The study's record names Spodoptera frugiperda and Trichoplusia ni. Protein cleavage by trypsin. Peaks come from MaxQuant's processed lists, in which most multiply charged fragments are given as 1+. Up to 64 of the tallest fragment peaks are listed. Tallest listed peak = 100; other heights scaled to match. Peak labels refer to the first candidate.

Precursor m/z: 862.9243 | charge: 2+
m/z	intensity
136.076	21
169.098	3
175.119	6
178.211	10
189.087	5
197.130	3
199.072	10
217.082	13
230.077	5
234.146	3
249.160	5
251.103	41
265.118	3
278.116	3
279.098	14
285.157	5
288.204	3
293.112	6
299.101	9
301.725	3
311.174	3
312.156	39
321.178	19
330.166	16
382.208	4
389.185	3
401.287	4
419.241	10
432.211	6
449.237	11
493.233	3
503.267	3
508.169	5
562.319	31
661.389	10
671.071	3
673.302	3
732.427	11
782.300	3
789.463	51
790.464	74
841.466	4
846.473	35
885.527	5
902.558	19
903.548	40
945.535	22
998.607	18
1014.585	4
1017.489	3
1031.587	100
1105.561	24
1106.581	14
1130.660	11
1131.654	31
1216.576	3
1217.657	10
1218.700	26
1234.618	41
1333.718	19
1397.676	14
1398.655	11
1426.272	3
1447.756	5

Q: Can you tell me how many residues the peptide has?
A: 14 residues in total.

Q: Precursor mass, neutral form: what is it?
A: 1723.834 Da, where the mass equals 2 times (m/z − 1.00728).

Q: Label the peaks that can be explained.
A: 175.12 y1 | 288.20 y2 | 401.29 y3 | 789.46 y6 | 902.56 y7 | 1031.59 y8 | 1130.66 y9 | 279.10 b2 | 508.17 b4 | 885.53 y7-NH3 | 251.10 a2 | 389.19 int PYQ | 136.08 imm(Y)

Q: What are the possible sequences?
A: DYNDSVELPYQLLR (99%)

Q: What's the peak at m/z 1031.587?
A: mz=1031.587; ion=y8; description=the last 8 residues (ELPYQLLR), charge 1+